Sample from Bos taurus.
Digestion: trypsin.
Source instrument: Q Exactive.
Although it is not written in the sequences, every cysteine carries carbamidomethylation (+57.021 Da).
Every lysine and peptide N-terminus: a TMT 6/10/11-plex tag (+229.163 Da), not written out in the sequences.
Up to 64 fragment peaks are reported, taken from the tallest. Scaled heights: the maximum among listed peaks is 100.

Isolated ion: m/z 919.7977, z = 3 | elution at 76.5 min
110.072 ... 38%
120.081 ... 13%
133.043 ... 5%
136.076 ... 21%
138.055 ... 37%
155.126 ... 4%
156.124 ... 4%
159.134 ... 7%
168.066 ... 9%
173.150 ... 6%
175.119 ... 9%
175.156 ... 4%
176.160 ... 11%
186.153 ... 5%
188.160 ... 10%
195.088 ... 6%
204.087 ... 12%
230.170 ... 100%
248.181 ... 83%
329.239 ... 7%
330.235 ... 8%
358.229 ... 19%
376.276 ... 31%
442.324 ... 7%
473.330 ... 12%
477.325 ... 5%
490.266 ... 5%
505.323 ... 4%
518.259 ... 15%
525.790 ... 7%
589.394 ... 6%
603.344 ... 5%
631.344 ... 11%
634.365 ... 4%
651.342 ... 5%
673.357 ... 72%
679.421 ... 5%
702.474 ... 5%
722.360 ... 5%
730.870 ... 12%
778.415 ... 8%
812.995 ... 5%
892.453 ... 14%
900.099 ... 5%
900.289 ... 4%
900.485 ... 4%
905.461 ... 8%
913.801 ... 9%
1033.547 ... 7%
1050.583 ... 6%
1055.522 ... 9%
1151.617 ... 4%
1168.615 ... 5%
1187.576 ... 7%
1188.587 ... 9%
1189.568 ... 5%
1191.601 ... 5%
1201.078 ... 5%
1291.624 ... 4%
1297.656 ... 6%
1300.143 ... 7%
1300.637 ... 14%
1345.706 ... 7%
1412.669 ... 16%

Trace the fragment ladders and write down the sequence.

The precursor ion at m/z 919.7977 carries charge 3+, so its neutral mass is 2756.371 Da.

y series (read from the C-terminus; start 19.018, water plus a proton):
y1 376.276: +357.258 = K(+229.16)
y2 505.323: +129.047 = E
y3 634.365: +129.042 = E
y 1050.583: +416.218 = residues left unassigned
y 1151.617: +101.034 = T
y 1345.706: +194.089 = a gap, perhaps G + H, or P + P
Step from the last y ion to MH+: 1411.67 = residues left unassigned

From a start of one proton (1.007), the b ions read from the N-terminal end:
b1 358.229: +357.222 = Q with the terminal +229.16
b2 518.259: +160.030 = C(+57.02)
b3 631.344: +113.085 = L/I
b4 778.415: +147.071 = F
b5 892.453: +114.038 = N
b6 1055.522: +163.069 = Y
b7 1168.615: +113.093 = L/I
b8 1297.656: +129.041 = E
b9 1412.669: +115.013 = tentatively D

These steps get as far as QCLFNYLE[115.013 Da][194.089 Da]T[416.218 Da]EEK, leaving the gaps open. Any L could be I.

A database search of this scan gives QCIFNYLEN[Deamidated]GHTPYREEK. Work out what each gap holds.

N[Deamidated] weighs 115.027, for the gap of 115.013.
GH weighs 194.080, for the gap of 194.089.
PYR weighs 416.217, for the gap of 416.218.
Peptide mass: 2756.363 Da (calculated).

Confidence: 99%
Fragment assignments: y1+ at 376.276, y2+ at 505.323, y3+ at 634.365, y6+ at 1050.583, y6++ at 525.790, y7+ at 1151.617, y9+ at 1345.706, y9++ at 673.357, y10++ at 730.870, b1+ at 358.229, b2+ at 518.259, b3+ at 631.344, b4+ at 778.415, b5+ at 892.453, b6+ at 1055.522, b7+ at 1168.615, b8+ at 1297.656, b9+ at 1412.669, y6-NH3+ at 1033.547, y10-NH3++ at 722.360, a1+ at 330.235, a2+ at 490.266, a3+ at 603.344, precursor-H2O+++ at 913.801, int. GH at 195.088, Imm-H at 110.072, Imm-F at 120.081, Imm-C(cam) at 133.043, Imm-Y at 136.076, whole tag at 230.170